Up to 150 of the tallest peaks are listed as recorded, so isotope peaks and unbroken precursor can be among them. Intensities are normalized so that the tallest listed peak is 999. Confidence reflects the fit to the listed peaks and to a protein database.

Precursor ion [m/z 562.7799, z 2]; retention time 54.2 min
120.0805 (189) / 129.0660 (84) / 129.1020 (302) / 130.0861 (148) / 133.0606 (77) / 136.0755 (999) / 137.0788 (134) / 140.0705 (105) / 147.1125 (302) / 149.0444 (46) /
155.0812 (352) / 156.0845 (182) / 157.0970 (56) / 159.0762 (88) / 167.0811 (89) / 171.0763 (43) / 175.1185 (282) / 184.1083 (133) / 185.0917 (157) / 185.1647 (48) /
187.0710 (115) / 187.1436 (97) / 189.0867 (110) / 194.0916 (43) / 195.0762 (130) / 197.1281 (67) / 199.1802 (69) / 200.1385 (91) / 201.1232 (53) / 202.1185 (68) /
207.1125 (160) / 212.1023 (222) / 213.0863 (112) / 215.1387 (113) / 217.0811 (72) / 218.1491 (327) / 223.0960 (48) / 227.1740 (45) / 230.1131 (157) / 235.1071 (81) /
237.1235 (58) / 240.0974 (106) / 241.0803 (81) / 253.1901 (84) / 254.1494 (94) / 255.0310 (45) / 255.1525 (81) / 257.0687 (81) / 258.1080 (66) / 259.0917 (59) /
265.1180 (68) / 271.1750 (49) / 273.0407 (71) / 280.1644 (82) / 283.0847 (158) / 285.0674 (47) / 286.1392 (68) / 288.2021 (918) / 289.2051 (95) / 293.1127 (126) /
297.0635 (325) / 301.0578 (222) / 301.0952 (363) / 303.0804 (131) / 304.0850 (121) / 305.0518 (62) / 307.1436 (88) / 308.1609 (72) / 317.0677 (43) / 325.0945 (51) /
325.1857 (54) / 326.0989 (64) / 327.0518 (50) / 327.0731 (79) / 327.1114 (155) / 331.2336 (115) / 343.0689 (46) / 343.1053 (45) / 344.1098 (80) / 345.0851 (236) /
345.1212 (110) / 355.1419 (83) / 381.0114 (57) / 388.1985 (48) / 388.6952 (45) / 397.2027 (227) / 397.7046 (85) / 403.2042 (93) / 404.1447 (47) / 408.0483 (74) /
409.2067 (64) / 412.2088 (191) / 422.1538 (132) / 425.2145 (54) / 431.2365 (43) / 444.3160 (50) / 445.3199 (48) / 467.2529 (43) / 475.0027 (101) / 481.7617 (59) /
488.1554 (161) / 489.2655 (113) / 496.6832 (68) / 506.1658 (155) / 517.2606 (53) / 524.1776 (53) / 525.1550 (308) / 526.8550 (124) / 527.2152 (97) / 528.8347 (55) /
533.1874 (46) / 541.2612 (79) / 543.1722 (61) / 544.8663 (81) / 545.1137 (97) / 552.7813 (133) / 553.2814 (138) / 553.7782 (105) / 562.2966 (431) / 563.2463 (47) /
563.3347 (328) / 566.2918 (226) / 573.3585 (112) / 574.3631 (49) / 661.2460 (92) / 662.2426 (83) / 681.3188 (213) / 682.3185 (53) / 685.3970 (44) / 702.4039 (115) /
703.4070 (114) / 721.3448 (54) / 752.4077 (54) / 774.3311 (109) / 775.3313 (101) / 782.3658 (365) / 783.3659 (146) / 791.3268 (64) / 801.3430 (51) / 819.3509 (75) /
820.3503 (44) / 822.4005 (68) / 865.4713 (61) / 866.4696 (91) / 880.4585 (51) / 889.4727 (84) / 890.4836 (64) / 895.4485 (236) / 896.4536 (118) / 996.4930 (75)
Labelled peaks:
ion	m/z
Y immonium	136.0755
Y immonium 13C	137.0788
y1	175.1185
a2	202.1185
b2-H2O	212.1023
b2-NH3	213.0863
b2	230.1131
y2-NH3	271.1750
y2	288.2021
y2 13C	289.2051
b3-H2O	325.1857
b5-H2O	541.2612
y4	566.2918
y5	681.3188
y5 13C	682.3185
y6	782.3658
y6 13C	783.3659
b7-H2O	819.3509
b7-H2O 13C	820.3503
y7	895.4485
y7 13C	896.4536
y8	996.4930
Proposed peptide: QTLTDYDIR
Confidence in the match: near certain, 99%
Not ruled out: none
Neutral mass: 1123.545 Da
Order not shown by the fragments: Y6-D7

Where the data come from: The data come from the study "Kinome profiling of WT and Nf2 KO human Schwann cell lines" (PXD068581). Sample source (organism): Homo sapiens. Digested with trypsin. Instrument: Q Exactive HF, HCD.